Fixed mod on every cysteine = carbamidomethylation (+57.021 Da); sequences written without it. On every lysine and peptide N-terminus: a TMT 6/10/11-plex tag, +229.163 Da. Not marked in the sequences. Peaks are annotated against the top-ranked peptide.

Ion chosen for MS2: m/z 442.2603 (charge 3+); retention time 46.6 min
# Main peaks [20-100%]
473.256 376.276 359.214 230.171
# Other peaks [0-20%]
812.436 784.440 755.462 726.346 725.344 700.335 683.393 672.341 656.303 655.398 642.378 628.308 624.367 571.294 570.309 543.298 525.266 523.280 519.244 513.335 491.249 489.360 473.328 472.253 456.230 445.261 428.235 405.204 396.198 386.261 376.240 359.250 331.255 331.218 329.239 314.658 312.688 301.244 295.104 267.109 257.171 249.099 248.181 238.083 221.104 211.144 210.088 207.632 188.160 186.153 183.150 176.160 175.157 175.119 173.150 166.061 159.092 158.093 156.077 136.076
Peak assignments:
y1 +K: 376.276
y2 +H: 513.335
y2²⁺: 257.171
y3 +E: 642.378
y4 +L: 755.462
b1 +E: 359.214
b2 +N: 473.256
b3 +P: 570.309
b4 +L: 683.393
b5 +E: 812.436
y1-NH3: 359.250
y3-H2O: 624.367
y3-H2O²⁺: 312.688
b2-NH3: 456.230
a1: 331.218
a2: 445.261
a4: 655.398
a5: 784.440
int. PL-CO: 183.150
int. PL: 211.144
int. EH-H2O: 249.099
int. EH: 267.109
whole tag: 230.171
Matches: {"ENPLEHK": "99%"}
Modifications: only the fixed ones; Chemical formula: C53[13C]8H99N13[15N]2O17; Monoisotopic mass: 1323.7552 Da; Intensity explained: 65%; Backbone bonds with an ion: 6 of 6; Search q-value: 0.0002; Species: Mus musculus; Order not fixed by the main ion series: none

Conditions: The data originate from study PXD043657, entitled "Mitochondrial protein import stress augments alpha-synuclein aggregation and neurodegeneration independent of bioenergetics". The sample is from Mus musculus. Experimental condition: material: spinal cord, Triton X-100 insoluble fraction; extract: 0.5% Triton X-100 insoluble fraction. Digestion enzyme: trypsin. The instrument in this experiment was Orbitrap Fusion Lumos.